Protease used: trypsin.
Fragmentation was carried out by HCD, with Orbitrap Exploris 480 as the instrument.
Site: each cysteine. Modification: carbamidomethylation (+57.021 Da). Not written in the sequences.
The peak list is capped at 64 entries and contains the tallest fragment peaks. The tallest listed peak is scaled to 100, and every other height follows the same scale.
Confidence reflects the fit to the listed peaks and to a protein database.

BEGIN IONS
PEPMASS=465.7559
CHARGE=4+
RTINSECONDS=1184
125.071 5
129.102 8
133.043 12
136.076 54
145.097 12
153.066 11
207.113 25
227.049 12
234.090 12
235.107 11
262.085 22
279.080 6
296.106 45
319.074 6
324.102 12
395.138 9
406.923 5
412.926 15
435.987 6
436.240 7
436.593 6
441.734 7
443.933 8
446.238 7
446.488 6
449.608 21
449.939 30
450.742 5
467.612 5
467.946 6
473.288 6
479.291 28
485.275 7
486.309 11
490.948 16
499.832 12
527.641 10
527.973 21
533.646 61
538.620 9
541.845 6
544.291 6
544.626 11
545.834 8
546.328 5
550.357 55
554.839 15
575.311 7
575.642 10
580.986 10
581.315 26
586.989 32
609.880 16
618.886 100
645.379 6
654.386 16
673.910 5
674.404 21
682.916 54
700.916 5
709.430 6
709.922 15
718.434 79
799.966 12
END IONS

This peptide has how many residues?
Number of residues: 15.

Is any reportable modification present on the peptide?
Nope.

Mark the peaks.
499.832 y8²⁺; 550.357 y9²⁺; 618.886 y10²⁺; 412.926 y10³⁺; 682.916 y11²⁺; 718.434 y12²⁺; 479.291 y12³⁺; 799.966 y13²⁺; 533.646 y13³⁺; 586.989 y14³⁺; 262.085 b2; 129.102 y1-H2O; 541.845 y9-NH3²⁺; 609.880 y10-H2O²⁺; 673.910 y11-H2O²⁺; 674.404 y11-NH3²⁺; 709.430 y12-H2O²⁺; 709.922 y12-NH3²⁺; 234.090 a2; 207.113 int(YA-CO); 235.107 int(YA); 296.106 int(CY-CO); 324.102 int(CY); 395.138 int(CYA); 133.043 immonium C(cam); 136.076 immonium Y

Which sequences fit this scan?
TCYAQHTQVRAIRKK
Chance of being right: 99%